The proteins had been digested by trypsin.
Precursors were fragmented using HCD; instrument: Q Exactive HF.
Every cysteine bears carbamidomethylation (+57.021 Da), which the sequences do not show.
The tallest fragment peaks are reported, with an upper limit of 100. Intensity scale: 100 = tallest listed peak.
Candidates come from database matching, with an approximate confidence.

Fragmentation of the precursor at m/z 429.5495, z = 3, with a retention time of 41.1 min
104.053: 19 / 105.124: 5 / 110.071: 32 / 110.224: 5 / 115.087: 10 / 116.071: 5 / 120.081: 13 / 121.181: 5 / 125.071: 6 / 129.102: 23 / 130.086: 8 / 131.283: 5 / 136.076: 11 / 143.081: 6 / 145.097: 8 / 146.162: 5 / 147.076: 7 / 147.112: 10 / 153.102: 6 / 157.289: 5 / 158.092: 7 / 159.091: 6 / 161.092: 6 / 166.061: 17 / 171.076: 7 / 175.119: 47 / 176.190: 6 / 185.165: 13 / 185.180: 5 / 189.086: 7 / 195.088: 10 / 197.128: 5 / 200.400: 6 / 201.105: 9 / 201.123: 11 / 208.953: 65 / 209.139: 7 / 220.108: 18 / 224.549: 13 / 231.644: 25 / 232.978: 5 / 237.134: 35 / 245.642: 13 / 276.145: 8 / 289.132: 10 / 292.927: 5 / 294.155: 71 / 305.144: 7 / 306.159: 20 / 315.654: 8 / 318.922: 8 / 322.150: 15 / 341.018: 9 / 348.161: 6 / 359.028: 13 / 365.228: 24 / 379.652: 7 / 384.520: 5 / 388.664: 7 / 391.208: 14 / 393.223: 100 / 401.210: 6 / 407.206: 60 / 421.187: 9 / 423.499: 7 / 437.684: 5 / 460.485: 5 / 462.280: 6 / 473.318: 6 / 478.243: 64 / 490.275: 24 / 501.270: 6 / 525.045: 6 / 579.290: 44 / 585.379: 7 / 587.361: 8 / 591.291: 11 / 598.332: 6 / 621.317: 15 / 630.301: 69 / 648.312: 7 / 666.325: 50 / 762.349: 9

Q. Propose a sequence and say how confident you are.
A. VHGVPMSTATMR (prob. 99%)

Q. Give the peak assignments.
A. [(175.119, "y1"), (306.159, "y2"), (407.206, "y3"), (478.243, "y4"), (579.290, "y5"), (666.325, "y6"), (237.134, "b2"), (294.155, "b3"), (393.223, "b4"), (490.275, "b5"), (245.642, "b5++"), (621.317, "b6"), (158.092, "y1-NH3"), (289.132, "y2-NH3"), (648.312, "y6-H2O"), (276.145, "b3-H2O"), (209.139, "a2"), (365.228, "a4"), (462.280, "a5"), (161.092, "int. ST-CO"), (171.076, "int. ST-H2O"), (189.086, "int. ST"), (195.088, "int. HG"), (197.128, "int. VP"), (391.208, "int. HGVP"), (104.053, "imm(M)"), (110.071, "imm(H)")]

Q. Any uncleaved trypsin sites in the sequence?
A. No.

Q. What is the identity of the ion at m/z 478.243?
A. m/z 478.243 corresponds to y4, i.e. the last 4 residues (ATMR), charge 1+.